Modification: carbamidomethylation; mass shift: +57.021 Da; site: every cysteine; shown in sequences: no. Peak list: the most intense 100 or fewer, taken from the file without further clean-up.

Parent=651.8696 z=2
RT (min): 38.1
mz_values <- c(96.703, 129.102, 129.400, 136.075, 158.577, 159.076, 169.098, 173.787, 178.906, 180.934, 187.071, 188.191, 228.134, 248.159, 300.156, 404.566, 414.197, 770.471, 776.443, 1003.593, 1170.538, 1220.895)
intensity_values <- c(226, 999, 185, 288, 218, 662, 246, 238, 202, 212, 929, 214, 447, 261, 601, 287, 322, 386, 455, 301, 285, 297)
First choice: DALNIETAVKTK (0.90)
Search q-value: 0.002
From protein: Annexin A2 (Anxa2, P07356)
Protein positions: 38-49
Organism: Mus musculus
Peak identities: y1-H2O at 129.102, a2 at 159.076, b2 at 187.071, int LN at 228.134, y2 at 248.159, b3 at 300.156, b4 at 414.197, y7 at 776.443

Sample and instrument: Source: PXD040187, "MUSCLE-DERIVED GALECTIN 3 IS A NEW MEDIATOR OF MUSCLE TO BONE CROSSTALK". Species: Mus musculus. Digestion was done with trypsin. Recorded on Q Exactive.